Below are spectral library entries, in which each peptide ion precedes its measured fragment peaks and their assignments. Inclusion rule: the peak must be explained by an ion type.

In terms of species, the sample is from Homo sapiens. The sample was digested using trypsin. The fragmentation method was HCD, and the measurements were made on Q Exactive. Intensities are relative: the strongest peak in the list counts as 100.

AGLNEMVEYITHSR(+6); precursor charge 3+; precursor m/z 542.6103
104.053 31 imm. M
110.071 17 imm. H
136.077 89 imm. Y
181.140 32 y1
203.122 27 y3++
244.095 48 int. NE
405.233 37 y3
506.279 98 y4
619.357 61 y5
782.419 68 y6
911.472 100 y7
1010.524 55 y8
ID confidence: 99%

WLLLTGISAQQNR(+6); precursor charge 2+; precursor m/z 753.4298
101.071 6 imm. Q
159.092 43 imm. W
173.129 12 int. IS-CO
181.139 9 y1
199.181 9 int. LL-CO
201.124 8 int. IS
227.176 12 int. LL
272.176 85 a2
300.171 100 b2
413.256 34 b3
423.240 5 y3
551.300 9 y4
622.337 13 y5
709.368 44 y6
822.454 17 y7
879.477 68 y8
980.523 93 y9
1093.606 58 y10
1206.693 55 y11
ID confidence: 99%